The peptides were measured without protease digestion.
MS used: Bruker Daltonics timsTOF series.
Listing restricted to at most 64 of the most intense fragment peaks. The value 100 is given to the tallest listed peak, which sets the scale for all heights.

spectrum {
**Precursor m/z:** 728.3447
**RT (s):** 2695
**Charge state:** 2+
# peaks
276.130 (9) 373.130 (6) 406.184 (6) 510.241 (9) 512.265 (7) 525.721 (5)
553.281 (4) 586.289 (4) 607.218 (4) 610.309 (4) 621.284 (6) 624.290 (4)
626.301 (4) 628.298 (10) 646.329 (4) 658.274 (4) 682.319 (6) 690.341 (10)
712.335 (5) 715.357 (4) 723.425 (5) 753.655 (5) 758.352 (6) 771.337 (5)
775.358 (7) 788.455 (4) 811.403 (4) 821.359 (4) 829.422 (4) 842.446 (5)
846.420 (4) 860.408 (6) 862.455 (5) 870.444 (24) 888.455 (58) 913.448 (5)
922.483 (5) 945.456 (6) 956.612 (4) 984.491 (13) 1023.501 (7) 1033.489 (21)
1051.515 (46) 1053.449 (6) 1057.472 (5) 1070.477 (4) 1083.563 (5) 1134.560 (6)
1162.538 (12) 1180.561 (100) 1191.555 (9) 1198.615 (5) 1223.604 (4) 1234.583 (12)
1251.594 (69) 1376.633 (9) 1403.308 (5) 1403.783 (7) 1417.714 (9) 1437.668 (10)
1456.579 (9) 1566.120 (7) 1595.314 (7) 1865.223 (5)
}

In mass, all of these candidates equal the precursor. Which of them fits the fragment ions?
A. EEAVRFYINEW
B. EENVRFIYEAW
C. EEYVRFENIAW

B

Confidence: 99%
Assigned peaks:
- 276.130: y2
- 373.130: b3
- 626.301: b10^2
- 628.298: b5
- 758.352: b6-NH3
- 775.358: b6
- 870.444: b7-H2O
- 888.455: b7
- 984.491: y7
- 1033.489: b8-H2O
- 1051.515: b8
- 1083.563: y8
- 1162.538: b9-H2O
- 1180.561: b9
- 1223.604: a10
- 1234.583: b10-NH3
- 1251.594: b10